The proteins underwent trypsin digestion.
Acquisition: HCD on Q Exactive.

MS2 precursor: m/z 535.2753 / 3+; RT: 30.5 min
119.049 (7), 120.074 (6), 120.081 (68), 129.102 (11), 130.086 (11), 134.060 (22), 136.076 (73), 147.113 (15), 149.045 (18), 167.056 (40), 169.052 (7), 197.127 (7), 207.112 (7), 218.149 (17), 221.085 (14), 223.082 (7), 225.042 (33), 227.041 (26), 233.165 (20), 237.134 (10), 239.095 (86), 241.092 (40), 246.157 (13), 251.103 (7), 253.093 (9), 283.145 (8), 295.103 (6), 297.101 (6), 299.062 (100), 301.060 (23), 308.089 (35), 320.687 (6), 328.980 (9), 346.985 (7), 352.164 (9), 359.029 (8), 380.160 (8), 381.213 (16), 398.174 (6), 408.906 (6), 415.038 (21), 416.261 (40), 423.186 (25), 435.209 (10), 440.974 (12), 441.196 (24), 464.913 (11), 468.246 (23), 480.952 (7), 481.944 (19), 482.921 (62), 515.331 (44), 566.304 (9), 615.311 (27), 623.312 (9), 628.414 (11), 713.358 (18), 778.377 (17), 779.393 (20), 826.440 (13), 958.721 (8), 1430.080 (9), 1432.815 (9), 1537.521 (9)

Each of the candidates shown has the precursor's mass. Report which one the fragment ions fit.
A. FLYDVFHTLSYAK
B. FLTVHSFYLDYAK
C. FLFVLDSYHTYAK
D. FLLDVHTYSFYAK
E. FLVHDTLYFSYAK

E, sequence FLVHDTLYFSYAK. b and y ions matched to peaks: 4 for A, 3 for B, 4 for C, 6 for D and 8 for E.

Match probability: 0.99
Fragment matches: imm F at 120.081, y1-H2O at 129.102, y1-NH3 at 130.086, imm Y at 136.076, y1 at 147.113, y2 at 218.149, a2 at 233.165, YFS-H2O internal at 380.160, y3 at 381.213, YFS internal at 398.174, y4 at 468.246, y5 at 615.311, b6 at 713.358, y6 at 778.377, b7 at 826.440